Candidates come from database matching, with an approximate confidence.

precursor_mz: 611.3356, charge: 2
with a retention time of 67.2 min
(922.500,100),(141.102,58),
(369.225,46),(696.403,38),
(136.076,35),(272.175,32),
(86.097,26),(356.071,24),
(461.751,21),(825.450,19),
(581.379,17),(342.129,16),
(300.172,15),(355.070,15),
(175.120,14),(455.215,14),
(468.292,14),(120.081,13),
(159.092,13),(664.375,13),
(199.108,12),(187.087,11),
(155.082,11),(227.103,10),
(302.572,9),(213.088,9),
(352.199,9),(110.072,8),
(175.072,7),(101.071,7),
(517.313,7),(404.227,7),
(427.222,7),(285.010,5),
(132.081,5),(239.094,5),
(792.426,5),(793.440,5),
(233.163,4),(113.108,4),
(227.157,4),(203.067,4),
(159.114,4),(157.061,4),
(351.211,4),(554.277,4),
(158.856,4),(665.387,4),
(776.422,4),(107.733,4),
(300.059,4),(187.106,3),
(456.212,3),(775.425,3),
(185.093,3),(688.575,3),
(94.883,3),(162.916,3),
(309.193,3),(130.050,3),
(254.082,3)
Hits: {"IWPEDLVPPR": "near certain, 99%"}
Mods: none
Chemical formula: C58H88N14O15
Monoisotopic mass: 1220.6554 Da
Error: +1.1 ppm
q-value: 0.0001
Protein: Catalase (ASPBRDRAFT_130627, A0A1L9UD77)
Order not fixed by the main ion series: I1-W2
Annotation:
86.097,imm L/I
159.092,imm W
175.120,y1
199.108,int PE-CO
227.103,int PE
272.175,y2
300.172,b2
342.129,int PED
352.199,y3-NH3
369.225,y3
404.227,y7-H2O^2
455.215,int PEDL
461.751,y8^2
468.292,y4
581.379,y5
696.403,y6
825.450,y7
922.500,y8

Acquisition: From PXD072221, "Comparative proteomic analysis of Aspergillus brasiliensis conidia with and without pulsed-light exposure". The sample comes from Aspergillus brasiliensis CBS 101740. The sample: strain: CBS 101740; material: conidia; treatment: pulsed light; dose: 1.24 J/cm2. Digestion of the proteins employed trypsin. The instrument was Q Exactive HF.